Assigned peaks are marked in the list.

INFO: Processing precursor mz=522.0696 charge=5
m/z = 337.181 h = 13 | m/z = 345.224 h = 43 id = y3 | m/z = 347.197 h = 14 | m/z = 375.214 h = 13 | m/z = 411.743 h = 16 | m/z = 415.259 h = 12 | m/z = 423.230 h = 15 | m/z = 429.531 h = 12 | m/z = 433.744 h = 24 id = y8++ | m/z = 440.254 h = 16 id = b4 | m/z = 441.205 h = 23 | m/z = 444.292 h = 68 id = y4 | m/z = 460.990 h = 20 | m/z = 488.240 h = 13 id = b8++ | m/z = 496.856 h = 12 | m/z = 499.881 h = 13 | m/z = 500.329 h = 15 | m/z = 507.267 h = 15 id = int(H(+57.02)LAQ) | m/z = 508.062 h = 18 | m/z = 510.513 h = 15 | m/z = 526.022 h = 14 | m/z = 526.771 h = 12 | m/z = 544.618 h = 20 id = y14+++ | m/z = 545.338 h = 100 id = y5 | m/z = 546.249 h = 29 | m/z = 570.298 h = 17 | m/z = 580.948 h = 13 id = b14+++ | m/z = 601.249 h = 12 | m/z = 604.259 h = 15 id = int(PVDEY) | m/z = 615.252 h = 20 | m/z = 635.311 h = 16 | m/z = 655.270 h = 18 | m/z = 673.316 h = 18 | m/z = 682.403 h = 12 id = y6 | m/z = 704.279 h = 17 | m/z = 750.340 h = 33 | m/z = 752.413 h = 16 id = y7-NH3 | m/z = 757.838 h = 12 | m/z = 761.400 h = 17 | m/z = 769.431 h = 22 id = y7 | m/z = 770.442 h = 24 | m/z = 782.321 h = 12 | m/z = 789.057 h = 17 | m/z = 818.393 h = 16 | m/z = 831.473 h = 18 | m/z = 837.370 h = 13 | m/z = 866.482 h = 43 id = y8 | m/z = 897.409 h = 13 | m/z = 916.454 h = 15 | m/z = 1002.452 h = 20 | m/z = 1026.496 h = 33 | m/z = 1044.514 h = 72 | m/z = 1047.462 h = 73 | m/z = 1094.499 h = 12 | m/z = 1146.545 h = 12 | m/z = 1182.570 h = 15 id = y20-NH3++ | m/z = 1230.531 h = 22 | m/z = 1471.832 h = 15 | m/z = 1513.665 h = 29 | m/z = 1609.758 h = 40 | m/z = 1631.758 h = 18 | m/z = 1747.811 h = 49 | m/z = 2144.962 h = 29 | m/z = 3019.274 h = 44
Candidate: KPVDEYKDC(+57.02)H(+57.02)LAQVPSHTVVAR
Est. probability: 20%
Other candidates: KPVDEYK(+57.02)DC(+57.02)HLAQVPSHTVVAR (prob. 5%)
Positional isomers that this scan does not fully resolve.

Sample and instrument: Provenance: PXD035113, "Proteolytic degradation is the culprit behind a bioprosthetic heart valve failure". The sample analysed here came from Homo sapiens. The protease here was trypsin. The data come from maXis.